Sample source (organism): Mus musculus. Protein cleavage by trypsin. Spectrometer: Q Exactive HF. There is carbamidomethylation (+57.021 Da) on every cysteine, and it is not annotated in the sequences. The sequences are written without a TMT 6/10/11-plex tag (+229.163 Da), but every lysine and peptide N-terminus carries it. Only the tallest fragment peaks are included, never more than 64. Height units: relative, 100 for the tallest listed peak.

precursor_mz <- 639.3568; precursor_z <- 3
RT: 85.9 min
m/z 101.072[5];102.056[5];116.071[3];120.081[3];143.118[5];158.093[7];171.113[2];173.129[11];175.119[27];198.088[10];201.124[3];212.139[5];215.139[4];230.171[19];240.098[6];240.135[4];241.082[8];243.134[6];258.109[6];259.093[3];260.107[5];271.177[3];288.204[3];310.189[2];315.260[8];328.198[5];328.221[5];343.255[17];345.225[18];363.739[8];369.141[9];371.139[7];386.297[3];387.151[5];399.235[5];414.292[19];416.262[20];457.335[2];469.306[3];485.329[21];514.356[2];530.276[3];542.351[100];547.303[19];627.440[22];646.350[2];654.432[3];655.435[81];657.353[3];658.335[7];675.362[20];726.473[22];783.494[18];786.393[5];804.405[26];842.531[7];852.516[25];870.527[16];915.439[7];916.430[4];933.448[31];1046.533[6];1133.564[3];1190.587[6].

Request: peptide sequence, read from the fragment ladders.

Since the precursor at m/z 639.3568 has charge 3+, its neutral mass is 1915.049 Da.

y ladder, starting at 19.018 for water plus a proton, read from the C-terminus:
y1 175.119: +156.101 = R
y2 288.204: +113.085 = L/I
y3 345.225: +57.021 = G
y4 416.262: +71.037 = A
y5 547.303: +131.041 = M
y6 675.362: +128.059 = Q
y7 804.405: +129.043 = E
y8 933.448: +129.043 = E
y9 1046.533: +113.085 = L/I
y10 1133.564: +87.031 = S
y11 1190.587: +57.023 = G
The gap from the last y ion to the whole peptide (MH+) is 725.47, which corresponds to a gap, left open

b series, read from the N-terminus, beginning at a proton (1.007):
b1 343.255: +342.248 = L/I with the terminal +229.16
b2 414.292: +71.037 = A
b3 485.329: +71.037 = A
b4 542.351: +57.022 = G
b5 655.435: +113.084 = L/I
b6 726.473: +71.038 = A
b7 783.494: +57.021 = G
b8 870.527: +87.033 = S

The match is the peptide LAAGLAGSLEEQMAGLR. Its calculated mass is 1915.040 Da. These steps cannot tell L from I.

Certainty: secure, 99%
Ions assigned:
* 542.351 = b4
* 655.435 = b5
* 933.448 = y8
* 175.119 = y1
* 804.405 = y7
* 852.516 = b8-H2O
* 627.440 = a5
* 726.473 = b6
* 485.329 = b3
* 675.362 = y6
* 416.262 = y4
* 414.292 = b2
* 230.171 = intact tag
* 547.303 = y5
* 783.494 = b7
* 345.225 = y3
* 343.255 = b1
* 870.527 = b8
* 173.129 = internal SL-CO
* 369.141 = internal EEQ-H2O
* 241.082 = internal EE-H2O
* 315.260 = a1
* 842.531 = a8
* 658.335 = y6-NH3
* 158.093 = y1-NH3
* 915.439 = y8-H2O
* 258.109 = internal EQ
* 1190.587 = y11
* 240.098 = internal EQ-H2O
* 1046.533 = y9
* 243.134 = internal LE
* 101.072 = immonium Q
* 399.235 = y4-NH3
* 102.056 = immonium E
* 260.107 = internal QM
* 328.198 = y3-NH3
* 786.393 = y7-H2O
* 387.151 = internal EEQ
* 143.118 = internal GL-CO
* 215.139 = internal LE-CO
* 386.297 = a2
* 1133.564 = y10
* 271.177 = y2-NH3
* 201.124 = internal SL
* 288.204 = y2
* 530.276 = y5-NH3
* 259.093 = internal EE
* 514.356 = a4
* 171.113 = internal GL
* 457.335 = a3